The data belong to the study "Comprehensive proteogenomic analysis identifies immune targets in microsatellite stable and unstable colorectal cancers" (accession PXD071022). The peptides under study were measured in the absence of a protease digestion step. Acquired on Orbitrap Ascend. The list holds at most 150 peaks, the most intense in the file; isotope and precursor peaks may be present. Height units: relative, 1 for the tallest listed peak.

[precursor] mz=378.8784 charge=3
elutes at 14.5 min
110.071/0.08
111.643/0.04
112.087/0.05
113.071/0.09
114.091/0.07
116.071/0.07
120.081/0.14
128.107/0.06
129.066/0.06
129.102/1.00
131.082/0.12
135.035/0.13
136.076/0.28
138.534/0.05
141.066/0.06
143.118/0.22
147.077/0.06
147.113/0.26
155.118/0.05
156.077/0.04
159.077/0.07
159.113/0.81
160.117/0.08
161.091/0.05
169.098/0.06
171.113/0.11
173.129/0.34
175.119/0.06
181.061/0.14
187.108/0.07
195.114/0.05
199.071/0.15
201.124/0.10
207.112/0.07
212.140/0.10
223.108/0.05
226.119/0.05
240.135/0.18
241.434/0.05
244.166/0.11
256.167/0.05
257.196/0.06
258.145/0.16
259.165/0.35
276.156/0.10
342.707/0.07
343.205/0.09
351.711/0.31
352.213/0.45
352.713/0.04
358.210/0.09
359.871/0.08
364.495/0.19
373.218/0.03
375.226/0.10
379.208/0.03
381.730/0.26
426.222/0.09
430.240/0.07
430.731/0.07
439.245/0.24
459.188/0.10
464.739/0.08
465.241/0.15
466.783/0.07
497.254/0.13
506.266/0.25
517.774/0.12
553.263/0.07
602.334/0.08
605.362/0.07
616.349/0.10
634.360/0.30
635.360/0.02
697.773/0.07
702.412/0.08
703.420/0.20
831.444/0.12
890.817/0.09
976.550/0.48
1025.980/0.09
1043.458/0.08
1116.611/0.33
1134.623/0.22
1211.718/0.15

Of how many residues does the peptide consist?
Its length is 10 residues.

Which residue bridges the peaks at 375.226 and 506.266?
The separation is 131.040, consistent with methionine (M) at residue mass 131.040.

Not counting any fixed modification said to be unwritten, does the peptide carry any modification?
The answer is no.

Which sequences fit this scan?
GTVDKKMVEK
Est. probability: 0.99

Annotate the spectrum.
- y1-H2O, 129.102
- a2, 131.082
- b2-H2O, 141.066
- y1, 147.113
- b2, 159.077
- b3-H2O, 240.135
- b3, 258.145
- y2, 276.156
- y9+++, 359.871
- y6-NH3++, 373.218
- y3, 375.226
- y6++, 381.730
- b8++, 430.240
- y7-NH3++, 430.731
- y7++, 439.245
- y4, 506.266
- y5-H2O, 616.349
- y5, 634.360
- y5 iso1, 635.360
- y8, 976.550
- precursor, 1134.623